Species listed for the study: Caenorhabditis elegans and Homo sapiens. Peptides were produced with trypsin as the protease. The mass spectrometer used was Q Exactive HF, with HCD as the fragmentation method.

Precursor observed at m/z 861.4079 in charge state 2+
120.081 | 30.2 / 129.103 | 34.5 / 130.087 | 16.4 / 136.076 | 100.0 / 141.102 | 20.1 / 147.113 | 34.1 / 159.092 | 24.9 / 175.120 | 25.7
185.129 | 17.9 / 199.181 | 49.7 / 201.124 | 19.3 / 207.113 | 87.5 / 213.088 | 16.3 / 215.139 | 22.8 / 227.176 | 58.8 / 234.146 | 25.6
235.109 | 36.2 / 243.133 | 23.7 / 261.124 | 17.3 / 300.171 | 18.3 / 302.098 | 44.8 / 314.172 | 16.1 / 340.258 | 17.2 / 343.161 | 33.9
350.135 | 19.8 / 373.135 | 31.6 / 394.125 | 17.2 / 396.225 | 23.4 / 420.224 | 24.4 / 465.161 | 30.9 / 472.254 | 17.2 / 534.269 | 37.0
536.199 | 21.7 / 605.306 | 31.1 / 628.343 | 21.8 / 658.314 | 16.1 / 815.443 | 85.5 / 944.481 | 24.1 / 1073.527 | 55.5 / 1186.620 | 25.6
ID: AYDDAIEEPLANWSK
Certainty: 0.99
Modified residues: none
Elemental formula: C77H112N18O27
Precursor mass error: +4.0 ppm
From protein: C-CAP/cofactor C-like domain-containing protein (cas-1, Q95YA9)
Position in protein: 758-772
Precursor neutral mass: 1720.801 Da
Fragment assignments:
| m/z | ion |
|---|---|
| 147.113 | y1 +K |
| 234.146 | y2 +S |
| 420.224 | y3 +W |
| 534.269 | y4 +N |
| 605.306 | y5 +A |
| 815.443 | y7 +PL |
| 944.481 | y8 +E |
| 1073.527 | y9 +E |
| 1186.620 | y10 +I |
| 235.109 | b2 +AY |
| 350.135 | b3 +D |
| 465.161 | b4 +D |
| 536.199 | b5 +A |
| 129.103 | y1-H2O |
| 130.087 | y1-NH3 |
| 207.113 | a2 |
| 185.129 | int(AI) |
| 215.139 | int(IE-CO) |
| 243.133 | int(IE) |
| 302.098 | int(DDA) |
| 314.172 | int(AIE) |
| 394.125 | int(YDD) |
| 396.225 | int(PLAN) |
| 136.076 | imm(Y) |
| 159.092 | imm(W) |